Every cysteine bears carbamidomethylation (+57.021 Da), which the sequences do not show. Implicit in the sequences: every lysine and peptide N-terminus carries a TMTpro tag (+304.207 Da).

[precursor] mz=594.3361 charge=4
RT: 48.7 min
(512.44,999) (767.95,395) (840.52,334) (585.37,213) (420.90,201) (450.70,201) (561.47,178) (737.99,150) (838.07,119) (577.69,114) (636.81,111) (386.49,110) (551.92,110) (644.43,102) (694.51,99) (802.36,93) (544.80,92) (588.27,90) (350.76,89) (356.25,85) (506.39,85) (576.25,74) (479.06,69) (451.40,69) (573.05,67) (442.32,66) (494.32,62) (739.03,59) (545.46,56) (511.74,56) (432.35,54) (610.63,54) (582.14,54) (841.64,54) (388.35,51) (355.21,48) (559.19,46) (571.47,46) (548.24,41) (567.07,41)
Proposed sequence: HEEAESDKPVVIGSIR 99%
Mods: only the fixed ones
Matched intensity: 70%
Species: Homo sapiens
Order not fixed by the main ion series: G13-R16
Matched peaks: 350.76 [b3^2+] | 386.49 [b4^2+] | 420.90 [y8^2+] | 432.35 [y4] | 442.32 [b1] | 450.70 [b5^2+] | 494.32 [b6^2+] | 512.44 [b8^3+] | 544.80 [b9^3+] | 545.46 [y5] | 551.92 [b7^2+] | 571.47 [b2] | 636.81 [y9^2+] | 644.43 [y6] | 694.51 [y10^2+] | 737.99 [y11^2+] | 767.95 [b8^2+] | 802.36 [y12^2+] | 838.07 [y13^2+] | 840.52 [y8] | 841.64 [y8 M+1]

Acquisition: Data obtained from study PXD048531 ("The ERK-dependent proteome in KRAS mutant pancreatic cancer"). The analysed material came from Homo sapiens. Sample conditions: material: cultured cells; health: pancreatic ductal adenocarcinoma (KRAS mutant); extract: total peptides (global proteome); multiplexed conditions: SCH772984 1 uM vs vehicle (DMSO), 1 h and 24 h; fraction: 16. Digestion enzyme: trypsin. Peptides were fragmented with CID and the spectra were recorded on Orbitrap Fusion Lumos. Fragment masses are of low resolution, good to about 0.5 m/z.